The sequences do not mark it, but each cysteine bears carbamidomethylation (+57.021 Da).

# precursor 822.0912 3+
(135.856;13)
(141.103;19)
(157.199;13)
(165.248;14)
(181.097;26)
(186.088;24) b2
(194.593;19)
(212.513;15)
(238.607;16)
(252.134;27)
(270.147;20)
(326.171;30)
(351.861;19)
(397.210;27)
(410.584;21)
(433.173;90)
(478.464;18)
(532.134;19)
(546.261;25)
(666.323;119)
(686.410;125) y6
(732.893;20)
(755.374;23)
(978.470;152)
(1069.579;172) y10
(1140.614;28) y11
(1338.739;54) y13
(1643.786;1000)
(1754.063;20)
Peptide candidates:
1) NASPVEATSTPAPTAPASQPSELLK 60%

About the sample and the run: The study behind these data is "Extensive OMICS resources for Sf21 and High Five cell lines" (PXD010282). The study's record names Spodoptera frugiperda and Trichoplusia ni. Recorded for this sample: strain: High Five; material: cells; extract: tryptic peptides, high pH reversed-phase prefractionated; method: MaxQuant Andromeda peak list, HCD FTMS. Proteins were subjected to digestion with trypsin. Processing: isotope clusters collapsed and converted to charge 1; other peaks left as measured.